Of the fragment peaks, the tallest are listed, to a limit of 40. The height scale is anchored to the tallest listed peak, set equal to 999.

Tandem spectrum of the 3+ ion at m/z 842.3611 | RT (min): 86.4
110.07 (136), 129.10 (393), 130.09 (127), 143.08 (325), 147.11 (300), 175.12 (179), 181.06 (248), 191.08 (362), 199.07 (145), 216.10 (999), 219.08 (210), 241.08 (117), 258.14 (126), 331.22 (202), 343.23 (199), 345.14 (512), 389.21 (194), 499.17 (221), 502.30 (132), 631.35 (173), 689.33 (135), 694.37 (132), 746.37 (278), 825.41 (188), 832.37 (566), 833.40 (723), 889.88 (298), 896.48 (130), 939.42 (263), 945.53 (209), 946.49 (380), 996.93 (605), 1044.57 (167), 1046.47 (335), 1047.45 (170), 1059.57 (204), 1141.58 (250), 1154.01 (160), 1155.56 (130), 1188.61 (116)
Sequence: SMSQVDVDSGIENMEVDENDRR (confidence 0.90)
Modified residues: none; Elemental formula: C98H161N31O43S2; Precursor mass error: -7.6 ppm; Intensity explained: 31%; Cleavages seen: 9 of 21; Observed mass: 2524.061 Da; Order taken from the database: S1-M2, S3-Q4, S9-D17, E18-D20
Assigned peaks: y1 (175.12); y2 (331.22); y5 (689.33); y14^2 (832.37); y15^2 (889.88); y16^2 (939.42); y17^2 (996.93); y18^2 (1046.47); y20^2 (1154.01); b2 (219.08); a2 (191.08)
Probably mixed in: SQEVEDKTKEYELLSDELNQK, 3+, precursor 842.41. Ions: y1 (147.11); b2 (216.10); b3 (345.14); y3 (389.21); y4 (502.30); y7 (833.40); y8 (946.49); y9 (1059.57); y10 (1188.61)

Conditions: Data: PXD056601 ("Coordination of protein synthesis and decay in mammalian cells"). Sample origin: Mus musculus. Proteins were subjected to digestion with trypsin. Instrument = Orbitrap Exploris 480; fragmentation = HCD.